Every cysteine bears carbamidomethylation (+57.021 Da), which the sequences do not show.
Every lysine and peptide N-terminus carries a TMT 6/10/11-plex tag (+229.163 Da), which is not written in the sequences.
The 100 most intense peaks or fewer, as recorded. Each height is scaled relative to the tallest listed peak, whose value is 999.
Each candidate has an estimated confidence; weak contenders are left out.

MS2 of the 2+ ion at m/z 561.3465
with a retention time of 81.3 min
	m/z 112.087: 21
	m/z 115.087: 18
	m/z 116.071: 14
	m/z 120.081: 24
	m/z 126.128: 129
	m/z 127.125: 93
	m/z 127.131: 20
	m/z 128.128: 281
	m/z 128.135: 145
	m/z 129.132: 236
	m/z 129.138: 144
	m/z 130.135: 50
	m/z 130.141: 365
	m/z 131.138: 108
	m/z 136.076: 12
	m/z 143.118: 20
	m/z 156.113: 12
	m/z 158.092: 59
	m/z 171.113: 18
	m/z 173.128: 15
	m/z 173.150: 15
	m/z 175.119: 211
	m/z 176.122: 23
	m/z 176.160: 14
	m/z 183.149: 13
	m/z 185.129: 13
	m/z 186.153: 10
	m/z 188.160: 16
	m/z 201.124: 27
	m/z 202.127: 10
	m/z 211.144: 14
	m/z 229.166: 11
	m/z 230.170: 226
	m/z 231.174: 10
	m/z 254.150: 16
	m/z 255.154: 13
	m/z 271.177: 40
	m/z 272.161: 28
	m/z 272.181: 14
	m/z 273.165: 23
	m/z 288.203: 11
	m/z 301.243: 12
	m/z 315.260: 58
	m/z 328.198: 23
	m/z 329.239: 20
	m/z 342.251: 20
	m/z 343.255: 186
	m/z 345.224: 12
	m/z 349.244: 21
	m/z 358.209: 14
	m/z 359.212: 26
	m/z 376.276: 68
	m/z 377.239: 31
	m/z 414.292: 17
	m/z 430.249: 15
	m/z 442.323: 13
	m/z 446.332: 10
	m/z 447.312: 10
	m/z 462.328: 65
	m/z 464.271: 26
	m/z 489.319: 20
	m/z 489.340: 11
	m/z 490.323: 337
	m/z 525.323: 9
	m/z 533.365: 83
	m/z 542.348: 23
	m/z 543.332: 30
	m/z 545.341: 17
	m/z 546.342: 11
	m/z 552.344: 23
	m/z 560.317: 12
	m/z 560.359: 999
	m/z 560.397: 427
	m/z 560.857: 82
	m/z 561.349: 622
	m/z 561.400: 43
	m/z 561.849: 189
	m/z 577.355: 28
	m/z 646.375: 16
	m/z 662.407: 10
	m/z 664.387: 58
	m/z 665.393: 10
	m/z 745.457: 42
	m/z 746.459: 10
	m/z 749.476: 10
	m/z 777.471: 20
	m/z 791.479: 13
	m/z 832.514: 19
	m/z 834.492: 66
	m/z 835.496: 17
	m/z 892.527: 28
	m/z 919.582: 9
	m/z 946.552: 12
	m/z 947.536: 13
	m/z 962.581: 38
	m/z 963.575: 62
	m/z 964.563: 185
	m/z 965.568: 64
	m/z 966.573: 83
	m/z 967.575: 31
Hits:
1) FSLSLGLR, probability 99%
Modifications: only the fixed ones
Chemical formula: C49[13C]4H89N12[15N]O13
Calculated mass: 1120.6807 Da
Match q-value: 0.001
Annotation:
112.087: immonium R-NH3
120.081: immonium F
126.128: reporter ion
127.125: reporter ion
127.131: reporter ion
128.128: reporter ion
128.135: reporter ion
129.132: reporter ion
129.138: reporter ion
130.135: reporter ion
130.141: reporter ion
131.138: reporter ion
158.092: y_1-NH3
175.119: y_1
176.122: y_1 iso1
230.170: intact tag
231.174: intact tag iso1
271.177: y_2-NH3
272.181: y_2-NH3 iso1
288.203: y_2
328.198: y_3-NH3
345.224: y_3
349.244: a_1
377.239: b_1
464.271: b_2
545.341: y_5
546.342: y_5 iso1
552.344: p-H2O 2+
561.349: p 2+
561.849: p 2+ iso1
577.355: b_3
646.375: b_4-H2O
664.387: b_4
665.393: b_4 iso1
745.457: y_7
746.459: y_7 iso1
749.476: a_5
777.471: b_5
834.492: b_6
835.496: b_6 iso1

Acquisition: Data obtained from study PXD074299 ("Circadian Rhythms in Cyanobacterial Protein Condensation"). Sample source (organism): Synechococcus elongatus PCC 7942 = FACHB-805. The sample: strain: PCC 7942; time: dusk; extract: soluble supernatant fraction. Protease used: trypsin. Spectra from Orbitrap Fusion Lumos, fragmentation method HCD.